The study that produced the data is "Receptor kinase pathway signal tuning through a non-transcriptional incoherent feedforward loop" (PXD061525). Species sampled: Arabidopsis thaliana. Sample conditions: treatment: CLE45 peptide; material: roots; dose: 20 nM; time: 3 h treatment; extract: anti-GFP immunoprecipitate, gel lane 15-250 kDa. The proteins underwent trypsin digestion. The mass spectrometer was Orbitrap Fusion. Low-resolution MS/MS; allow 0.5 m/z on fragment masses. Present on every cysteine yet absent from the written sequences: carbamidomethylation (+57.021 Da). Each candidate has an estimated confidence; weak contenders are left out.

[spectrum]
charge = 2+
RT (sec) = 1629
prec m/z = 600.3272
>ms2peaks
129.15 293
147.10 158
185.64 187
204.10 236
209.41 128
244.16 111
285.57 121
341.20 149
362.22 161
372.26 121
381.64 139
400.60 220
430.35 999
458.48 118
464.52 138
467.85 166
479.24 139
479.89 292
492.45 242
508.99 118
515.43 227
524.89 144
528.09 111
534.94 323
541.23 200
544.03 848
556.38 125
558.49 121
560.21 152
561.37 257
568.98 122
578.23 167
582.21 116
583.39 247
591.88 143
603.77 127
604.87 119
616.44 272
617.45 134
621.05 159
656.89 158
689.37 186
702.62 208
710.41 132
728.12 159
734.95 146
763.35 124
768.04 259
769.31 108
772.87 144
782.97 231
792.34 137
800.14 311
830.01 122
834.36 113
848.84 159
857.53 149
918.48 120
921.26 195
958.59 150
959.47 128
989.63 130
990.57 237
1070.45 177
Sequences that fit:
1) LPATQKPMEGK [0.99]
Explained intensity: 21%; Bonds covered: 7 of 10; Neutral mass: 1198.640 Da
Fragment assignments:
| m/z | ion |
|---|---|
| 147.10 | y1 |
| 204.10 | y2 |
| 561.37 | y5 |
| 689.37 | y6 |
| 918.48 | y8 |
| 989.63 | y9 |
| 544.03 | y10 2+ |
| 129.15 | y1-H2O |
| 534.94 | y10-H2O 2+ |